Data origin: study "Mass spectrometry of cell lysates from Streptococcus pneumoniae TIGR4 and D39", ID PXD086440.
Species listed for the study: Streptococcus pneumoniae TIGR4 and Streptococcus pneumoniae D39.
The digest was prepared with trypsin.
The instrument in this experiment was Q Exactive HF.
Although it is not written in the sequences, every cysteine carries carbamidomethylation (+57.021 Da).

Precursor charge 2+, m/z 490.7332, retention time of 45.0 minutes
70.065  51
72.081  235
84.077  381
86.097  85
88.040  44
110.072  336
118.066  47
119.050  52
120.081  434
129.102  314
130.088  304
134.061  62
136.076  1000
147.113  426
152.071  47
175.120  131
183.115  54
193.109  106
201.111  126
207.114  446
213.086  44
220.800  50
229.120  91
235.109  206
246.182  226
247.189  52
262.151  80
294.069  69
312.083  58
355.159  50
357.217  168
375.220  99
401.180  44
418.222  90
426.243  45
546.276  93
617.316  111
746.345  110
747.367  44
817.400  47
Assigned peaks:
  175.120 y1
  418.222 y3
  546.276 y4
  617.316 y5
  817.400 y7
  235.109 b2
  207.114 a2
  136.076 Imm-Y
Hits:
  YAEAQGWR | 0.99
Formula: C44H61N13O13
Theoretical neutral mass: 979.4512 Da
Precursor mass error: +0.7 ppm
Explained intensity: 33%
Bonds covered: 6 of 7
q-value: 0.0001
Protein: Peptide chain release factor 1 (prfA, Q04KR4)
Taxon: Streptococcus pneumoniae
Precursor neutral mass: 979.452 Da